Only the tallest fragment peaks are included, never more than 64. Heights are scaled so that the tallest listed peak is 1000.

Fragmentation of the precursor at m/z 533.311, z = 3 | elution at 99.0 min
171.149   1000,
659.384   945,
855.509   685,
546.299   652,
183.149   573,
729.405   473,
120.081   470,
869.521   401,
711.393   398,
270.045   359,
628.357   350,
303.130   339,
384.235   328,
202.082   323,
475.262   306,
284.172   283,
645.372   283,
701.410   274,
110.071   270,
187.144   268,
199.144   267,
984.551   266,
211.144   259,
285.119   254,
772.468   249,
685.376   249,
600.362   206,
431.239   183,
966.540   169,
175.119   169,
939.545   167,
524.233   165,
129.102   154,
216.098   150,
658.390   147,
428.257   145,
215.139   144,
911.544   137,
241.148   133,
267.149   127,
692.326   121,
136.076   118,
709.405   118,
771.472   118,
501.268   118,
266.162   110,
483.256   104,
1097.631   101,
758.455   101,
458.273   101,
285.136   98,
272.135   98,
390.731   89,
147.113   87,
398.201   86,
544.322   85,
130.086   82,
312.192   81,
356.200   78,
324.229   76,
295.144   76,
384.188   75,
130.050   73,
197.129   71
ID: RNLPFTPILASVNR
P(correct): 99%
Also possible: n/a
Modifications: none
Theoretical neutral mass: 1596.9100 Da
Explained intensity: 40%
Bonds covered: 9 of 13
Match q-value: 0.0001
Source protein: Choline transporter-like protein (SLC44A1, A0AAA9T4C9)
Species: Bos taurus
Order taken from the database: R1-L3, S11-N13
Ion assignments:
120.081 → immonium F
175.119 → y1
241.148 → b4^2
272.135 → y2-NH3
312.192 → internal-TPI
324.229 → internal-PIL
356.200 → b6-H2O^2
384.235 → b3
475.262 → y4
546.299 → y5
600.362 → a5
628.357 → b5
659.384 → y6
701.410 → a6
711.393 → b6-H2O
729.405 → b6
772.468 → y7
869.521 → y8
911.544 → a8
939.545 → b8
Further peaks fit a co-eluting peptide: VVSNTIEPLTLFHK (3+), giving y1 147.113, b2 199.144, y2 284.172, y3 431.239, b5 501.268, y4 544.322, y5 645.372, y6 758.455, y7 855.509, y8 984.551, y9 1097.631

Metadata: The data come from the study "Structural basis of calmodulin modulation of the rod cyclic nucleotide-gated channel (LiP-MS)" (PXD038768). The analysed material came from Bos taurus. Recorded for this sample: material: rod outer segment membranes. The peptides result from digestion with trypsin. Peptides were fragmented with HCD and the spectra were recorded on Orbitrap Exploris 480.